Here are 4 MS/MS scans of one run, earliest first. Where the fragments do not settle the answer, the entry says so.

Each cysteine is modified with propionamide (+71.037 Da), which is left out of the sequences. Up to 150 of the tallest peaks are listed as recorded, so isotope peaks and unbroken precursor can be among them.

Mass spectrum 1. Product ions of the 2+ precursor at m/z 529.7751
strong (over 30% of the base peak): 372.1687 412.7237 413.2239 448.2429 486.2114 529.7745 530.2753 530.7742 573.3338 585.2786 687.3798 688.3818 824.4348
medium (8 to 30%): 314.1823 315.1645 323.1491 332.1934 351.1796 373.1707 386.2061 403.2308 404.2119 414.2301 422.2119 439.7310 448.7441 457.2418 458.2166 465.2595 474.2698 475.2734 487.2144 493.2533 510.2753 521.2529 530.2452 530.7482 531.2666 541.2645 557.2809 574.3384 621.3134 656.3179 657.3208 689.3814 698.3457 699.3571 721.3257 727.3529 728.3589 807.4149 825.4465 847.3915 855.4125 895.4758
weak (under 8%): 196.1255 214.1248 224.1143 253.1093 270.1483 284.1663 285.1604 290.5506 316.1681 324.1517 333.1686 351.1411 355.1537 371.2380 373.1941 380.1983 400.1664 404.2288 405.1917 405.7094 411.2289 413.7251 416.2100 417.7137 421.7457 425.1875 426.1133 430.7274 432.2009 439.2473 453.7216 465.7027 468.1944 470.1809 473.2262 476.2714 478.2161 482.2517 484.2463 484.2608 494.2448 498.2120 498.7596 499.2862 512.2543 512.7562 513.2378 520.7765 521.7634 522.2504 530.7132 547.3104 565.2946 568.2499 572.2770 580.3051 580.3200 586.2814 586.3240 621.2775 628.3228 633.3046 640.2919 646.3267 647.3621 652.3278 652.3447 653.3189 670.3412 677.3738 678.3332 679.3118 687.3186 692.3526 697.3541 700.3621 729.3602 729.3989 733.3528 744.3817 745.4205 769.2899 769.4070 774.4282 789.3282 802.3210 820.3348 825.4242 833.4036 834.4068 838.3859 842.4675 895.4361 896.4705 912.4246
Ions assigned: y3+ +QGK at 332.1934; y4+ +A at 403.2308; y5+ +A at 474.2698; y6+ +V at 573.3338; y7+ +N at 687.3798; y8+ +H at 824.4348; y8++ at 412.7237; y9+ +A at 895.4758; y9++ at 448.2429; b3+ +YAH at 372.1687; b4+ +N at 486.2114; b5+ +V at 585.2786; b6+ +A at 656.3179; b7+ +A at 727.3529; b8+ +Q at 855.4125; b9+ +G at 912.4246; y3-H2O+ at 314.1823; y3-NH3+ at 315.1645; y4-NH3+ at 386.2061; y5-NH3+ at 457.2418; y8-NH3+ at 807.4149; y8-NH3++ at 404.2119; y9-NH3++ at 439.7310; b4-H2O+ at 468.1944; b5-NH3+ at 568.2499; b8-NH3+ at 838.3859; a4+ at 458.2166; a5+ at 557.2809; a6+ at 628.3228; a7+ at 699.3571; parent++ at 529.7745; internal AHN at 323.1491; internal HNV at 351.1796; internal AHNV at 422.2119; y3-NH3+ 13C at 316.1681; internal AHN 13C at 324.1517; b3+ 13C at 373.1707; y8++ 13C at 413.2239; y8++ 13C2 at 413.7251; y8++ 13C3 at 414.2301; y9++ 13C at 448.7441; y5+ 13C at 475.2734; b4+ 13C at 487.2144; parent++ 13C at 530.2753; parent++ 13C2 at 530.7742; y6+ 13C at 574.3384; b5+ 13C at 586.2814; b6+ 13C at 657.3208; y7+ 13C at 688.3818; y7+ 13C2 at 689.3814; a7+ 13C at 700.3621; b7+ 13C at 728.3589; b7+ 13C2 at 729.3602
Peptide: YAHNVAAQGK
Certainty: very strong, 99%
Runners-up: -
Protein match: Rab GDP dissociation inhibitor alpha (GDI1, P31150)
Position in protein: 339-348
Measured neutral mass: 1057.536 Da

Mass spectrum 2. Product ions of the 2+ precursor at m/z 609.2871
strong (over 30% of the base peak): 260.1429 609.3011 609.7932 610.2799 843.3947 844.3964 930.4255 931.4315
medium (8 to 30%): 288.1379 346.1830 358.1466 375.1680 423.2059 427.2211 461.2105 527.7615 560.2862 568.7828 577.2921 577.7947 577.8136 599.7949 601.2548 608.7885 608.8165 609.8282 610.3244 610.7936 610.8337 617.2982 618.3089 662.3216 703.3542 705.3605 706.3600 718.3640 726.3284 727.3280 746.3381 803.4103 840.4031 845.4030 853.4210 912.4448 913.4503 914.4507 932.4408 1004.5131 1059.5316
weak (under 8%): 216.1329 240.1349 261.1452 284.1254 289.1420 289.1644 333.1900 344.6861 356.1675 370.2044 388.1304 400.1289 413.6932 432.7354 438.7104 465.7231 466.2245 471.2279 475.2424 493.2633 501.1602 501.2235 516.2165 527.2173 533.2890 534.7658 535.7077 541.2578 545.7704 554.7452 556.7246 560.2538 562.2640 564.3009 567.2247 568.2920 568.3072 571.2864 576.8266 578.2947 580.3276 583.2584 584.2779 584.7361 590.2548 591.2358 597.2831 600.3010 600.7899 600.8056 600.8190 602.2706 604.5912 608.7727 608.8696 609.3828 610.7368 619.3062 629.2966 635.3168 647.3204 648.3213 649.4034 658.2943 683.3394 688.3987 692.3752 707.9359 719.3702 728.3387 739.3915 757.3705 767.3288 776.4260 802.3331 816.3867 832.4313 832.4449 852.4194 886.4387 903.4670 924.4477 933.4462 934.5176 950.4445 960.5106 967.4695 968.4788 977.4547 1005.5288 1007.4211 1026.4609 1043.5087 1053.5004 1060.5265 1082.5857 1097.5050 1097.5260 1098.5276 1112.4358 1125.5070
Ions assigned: y2+ +NR at 289.1644; y3+ +G at 346.1830; y4+ +N[Deamidated] at 461.2105; y5+ +V at 560.2862; y6+ +G at 617.2982; y7+ +E at 746.3381; y8+ +P at 843.3947; y9+ +S at 930.4255; y9++ at 465.7231; y10+ +I at 1043.5087; b2+ +CI at 288.1379; b3+ +S at 375.1680; b5+ +PE at 601.2548; b6+ +G at 658.2943; y8-NH3++ at 413.6932; b5-H2O+ at 583.2584; a2+ at 260.1429; internal PEG at 284.1254; internal ISPE at 427.2211; a2+ 13C at 261.1452; y8+ 13C at 844.3964; y8+ 13C2 at 845.4030; y9+ 13C at 931.4315; y9+ 13C2 at 932.4408; y9+ 13C3 at 933.4462
Peptide: CISPEGVN[Deamidated]GNR
Certainty: very strong, 98%
Runners-up: -
Protein match: Serine/threonine-protein kinase DCLK2 (DCLK2, Q8N568)
Position in protein: 373-383
Measured neutral mass: 1216.560 Da

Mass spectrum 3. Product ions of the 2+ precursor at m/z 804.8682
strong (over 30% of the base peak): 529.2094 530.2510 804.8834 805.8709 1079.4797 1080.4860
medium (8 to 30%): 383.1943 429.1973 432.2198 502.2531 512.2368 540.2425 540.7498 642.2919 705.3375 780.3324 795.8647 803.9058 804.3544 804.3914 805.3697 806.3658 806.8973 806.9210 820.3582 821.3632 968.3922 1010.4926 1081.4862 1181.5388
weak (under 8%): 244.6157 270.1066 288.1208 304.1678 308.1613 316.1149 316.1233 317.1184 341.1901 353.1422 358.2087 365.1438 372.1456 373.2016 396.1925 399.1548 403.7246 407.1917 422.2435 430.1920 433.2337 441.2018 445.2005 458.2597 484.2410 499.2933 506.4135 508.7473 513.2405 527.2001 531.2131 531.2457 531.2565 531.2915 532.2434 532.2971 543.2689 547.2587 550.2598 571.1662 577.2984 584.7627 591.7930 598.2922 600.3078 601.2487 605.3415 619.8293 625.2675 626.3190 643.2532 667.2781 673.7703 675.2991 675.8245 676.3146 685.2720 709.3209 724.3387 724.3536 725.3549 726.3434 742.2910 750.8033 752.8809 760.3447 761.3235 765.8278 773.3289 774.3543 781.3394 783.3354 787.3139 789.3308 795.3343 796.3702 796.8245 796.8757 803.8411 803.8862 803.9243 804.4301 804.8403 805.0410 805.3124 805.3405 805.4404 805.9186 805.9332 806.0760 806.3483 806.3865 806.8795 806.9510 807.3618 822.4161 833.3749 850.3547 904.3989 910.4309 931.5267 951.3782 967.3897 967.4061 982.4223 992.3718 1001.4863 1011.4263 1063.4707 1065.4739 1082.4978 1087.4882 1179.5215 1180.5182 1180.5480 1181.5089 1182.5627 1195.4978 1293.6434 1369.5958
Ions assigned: y3+ +QFK at 422.2435; y5+ +CQ at 724.3387; y7+ +EE at 982.4223; y8+ +P at 1079.4797; y8++ at 540.2425; y9+ +T at 1180.5182; b3+ +[Formyl]-ADT at 316.1149; b4+ +L at 429.1973; b5+ +T at 530.2510; y8-H2O++ at 531.2457; b5-H2O+ at 512.2368; a3+ at 288.1208; a5+ at 502.2531; parent-H2O++ at 795.8647; b5-H2O+ 13C at 513.2405; b5+ 13C at 531.2565; parent-H2O++ 13C at 796.3702; parent-H2O++ 13C2 at 796.8757; y8+ 13C at 1080.4860; y8+ 13C2 at 1081.4862; y8+ 13C3 at 1082.4978
Peptide: [Formyl]-ADTLTPEECQQFK
Certainty: moderate, 75%
Runners-up: ADT[Formyl]LTPEECQQFK [very weak, 5%]
Measured neutral mass: 1607.722 Da

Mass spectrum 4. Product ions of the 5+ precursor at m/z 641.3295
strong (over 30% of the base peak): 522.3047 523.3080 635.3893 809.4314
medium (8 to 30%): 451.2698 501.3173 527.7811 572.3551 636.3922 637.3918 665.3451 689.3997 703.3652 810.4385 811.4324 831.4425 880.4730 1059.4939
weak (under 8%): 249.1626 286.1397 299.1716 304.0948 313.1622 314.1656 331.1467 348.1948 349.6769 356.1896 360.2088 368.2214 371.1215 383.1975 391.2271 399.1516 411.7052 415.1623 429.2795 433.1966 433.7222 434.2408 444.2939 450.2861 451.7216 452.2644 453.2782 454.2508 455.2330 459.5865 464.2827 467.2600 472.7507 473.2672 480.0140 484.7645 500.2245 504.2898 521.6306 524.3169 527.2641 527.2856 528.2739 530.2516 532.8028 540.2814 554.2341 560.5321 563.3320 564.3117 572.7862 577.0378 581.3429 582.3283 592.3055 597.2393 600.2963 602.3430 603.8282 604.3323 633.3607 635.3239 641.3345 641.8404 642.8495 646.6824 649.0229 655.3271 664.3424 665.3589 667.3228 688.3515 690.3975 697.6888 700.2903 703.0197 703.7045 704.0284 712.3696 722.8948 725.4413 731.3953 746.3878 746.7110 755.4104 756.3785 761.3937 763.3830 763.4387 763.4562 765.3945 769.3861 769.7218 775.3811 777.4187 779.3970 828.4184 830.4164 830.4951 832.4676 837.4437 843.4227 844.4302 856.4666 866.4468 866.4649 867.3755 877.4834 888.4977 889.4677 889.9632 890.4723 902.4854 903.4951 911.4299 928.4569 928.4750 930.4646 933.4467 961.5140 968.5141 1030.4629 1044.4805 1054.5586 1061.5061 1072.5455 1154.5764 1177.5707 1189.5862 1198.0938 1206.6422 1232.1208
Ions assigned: y3+ +YIR at 451.2698; y4+ +A at 522.3047; y5+ +I at 635.3893; y6+ +C at 809.4314; y7+ +A at 880.4730; b5+ at 527.2856; b6+ +H at 664.3424; b7+ +T at 765.3945; b7++ at 383.1975; b8+ +T at 866.4468; b8++ at 433.7222; b11+ +ILN at 1206.6422; b11++ at 603.8282; b14++ +PHI at 777.4187; b15+++ +H at 564.3117; b16++ +L at 902.4854; b19+++ +MGD at 703.0197; y3-NH3+ at 434.2408; b9-H2O+ at 961.5140; b13-NH3++ at 712.3696; b15-NH3++ at 837.4437; parent^5 at 641.3345; internal MGD at 304.0948; internal IAY at 348.1948; y4+ 13C at 523.3080; b11++ 13C at 604.3323; y5+ 13C at 636.3922; y5+ 13C2 at 637.3918; y6+ 13C at 810.4385
Peptide: N[Deamidated]SKPVHTTILNPHIHLMGDESACIAYIR
Certainty: strong, 90%
Runners-up: -
Protein match: Calcium/calmodulin-dependent protein kinase type II subunit alpha (CAMK2A, Q9UQM7)
Position in protein: 406-433
Measured neutral mass: 3201.611 Da

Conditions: The sample analysed here came from Homo sapiens. Conditions of this sample: material: cerebral cortex; clinical group: chronic traumatic encephalopathy; extract: sarkosyl-insoluble fraction. Cleavage enzyme: trypsin. Tandem mass spectra were obtained on timsTOF Pro.